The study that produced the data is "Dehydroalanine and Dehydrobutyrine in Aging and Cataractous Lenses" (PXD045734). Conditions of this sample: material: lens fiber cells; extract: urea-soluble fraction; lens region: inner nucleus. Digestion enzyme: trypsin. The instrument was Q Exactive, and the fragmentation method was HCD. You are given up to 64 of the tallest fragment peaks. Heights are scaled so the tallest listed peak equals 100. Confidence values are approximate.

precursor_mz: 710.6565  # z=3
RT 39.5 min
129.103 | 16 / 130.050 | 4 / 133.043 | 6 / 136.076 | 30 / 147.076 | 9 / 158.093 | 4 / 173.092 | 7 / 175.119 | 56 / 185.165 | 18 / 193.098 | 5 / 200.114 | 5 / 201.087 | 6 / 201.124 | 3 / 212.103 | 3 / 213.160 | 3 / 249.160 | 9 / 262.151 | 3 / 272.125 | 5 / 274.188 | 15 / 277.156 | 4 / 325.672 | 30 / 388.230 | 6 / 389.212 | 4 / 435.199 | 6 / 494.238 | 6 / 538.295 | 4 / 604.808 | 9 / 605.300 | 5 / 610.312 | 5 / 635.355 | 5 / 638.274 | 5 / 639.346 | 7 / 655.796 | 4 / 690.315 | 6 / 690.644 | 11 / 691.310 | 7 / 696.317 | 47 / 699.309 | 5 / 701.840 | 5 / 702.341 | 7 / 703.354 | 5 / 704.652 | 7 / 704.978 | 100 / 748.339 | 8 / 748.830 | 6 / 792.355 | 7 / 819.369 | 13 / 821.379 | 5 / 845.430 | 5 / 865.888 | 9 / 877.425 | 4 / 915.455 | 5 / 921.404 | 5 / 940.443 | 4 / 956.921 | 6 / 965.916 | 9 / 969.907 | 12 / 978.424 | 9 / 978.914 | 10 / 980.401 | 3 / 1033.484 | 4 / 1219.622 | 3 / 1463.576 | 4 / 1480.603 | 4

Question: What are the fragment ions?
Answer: 175.119 (y1 +R); 494.238 (y4 +GFD); 325.672 (y5²⁺ +R); 655.796 (y11²⁺); 748.830 (y13²⁺ +GE); 792.355 (y14²⁺ +S); 865.888 (y15²⁺ +F); 965.916 (y17²⁺ +AE); 200.114 (b1 +[Carbamyl]-R); 691.310 (b6); 980.401 (b8 +EC[Carbamidomethyl]); 1480.603 (b13); 978.424 (b17²⁺); 158.093 (y1-NH3); 748.339 (y6-NH3); 819.369 (y7-NH3); 921.404 (y16-H2O²⁺); 956.921 (y17-H2O²⁺); 1463.576 (b13-NH3); 969.907 (b17-NH3²⁺); 704.652 (prec-H2O³⁺); 704.978 (prec-NH3³⁺); 173.092 (internal AE-CO); 201.087 (internal AE); 133.043 (Imm-C(cam))

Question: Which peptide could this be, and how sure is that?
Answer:
1) [Carbamyl]-RAEFSGEC[Carbamidomethyl]SNLADRGFDR 0.85
2) other 0.15

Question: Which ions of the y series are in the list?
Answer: y1, y4, y5, y11, y13, y14, y15 and y17.

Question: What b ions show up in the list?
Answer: b1, b6, b8, b13 and b17.

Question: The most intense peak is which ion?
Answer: Identity of m/z 704.978: prec-NH3³⁺ - the whole peptide after loss of ammonia.